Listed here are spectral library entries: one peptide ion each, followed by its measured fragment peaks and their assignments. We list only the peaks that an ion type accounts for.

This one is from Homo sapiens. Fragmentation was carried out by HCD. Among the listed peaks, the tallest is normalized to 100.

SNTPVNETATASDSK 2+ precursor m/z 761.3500
[129.10]=28 [y(1)-H2O]
[130.09]=8 [y(1)-NH3]
[147.11]=19 [y(1)]
[169.13]=37 [PV-CO internal]
[174.09]=4 [a(2)]
[185.06]=10 [b(2)-NH3]
[197.13]=20 [PV internal]
[202.08]=95 [b(2)]
[216.10]=4 [NT internal]
[234.14]=36 [y(2)]
[244.09]=4 [NE internal]
[275.14]=4 [a(3)]
[285.12]=4 [b(3)-H2O]
[303.13]=38 [b(3)]
[311.17]=14 [PVN internal]
[349.17]=4 [y(3)]
[436.20]=16 [y(4)]
[440.21]=10 [PVNE internal]
[507.24]=19 [y(5)]
[541.26]=9 [PVNET internal]
[601.78]=4 [y(12)-NH3++]
[608.28]=23 [y(6)]
[610.29]=46 [y(12)++]
[651.81]=23 [y(13)-H2O++]
[660.82]=16 [y(13)++]
[679.33]=26 [y(7)]
[752.35]=13 [precursor-H2O++]
[780.37]=43 [y(8)]
[891.40]=4 [y(9)-H2O]
[909.42]=22 [y(9)]
[1005.45]=8 [y(10)-H2O]
[1006.44]=9 [y(10)-NH3]
[1023.46]=73 [y(10)]
[1122.53]=21 [y(11)]
[1201.56]=5 [y(12)-H2O]
[1219.58]=100 [y(12)]
P(correct): 99%

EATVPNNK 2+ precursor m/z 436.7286
[129.10]=2 [y(1)-H2O]
[173.09]=9 [a(2)]
[183.08]=3 [b(2)-H2O]
[201.09]=3 [b(2)]
[212.10]=3 [PN internal]
[243.14]=2 [y(2)-H2O]
[261.16]=9 [y(2)]
[284.12]=11 [b(3)-H2O]
[326.15]=2 [PNN internal]
[375.20]=4 [y(3)]
[455.22]=4 [y(4)-NH3]
[472.25]=100 [y(4)]
[571.32]=10 [y(5)]
[672.37]=4 [y(6)]
P(correct): 99%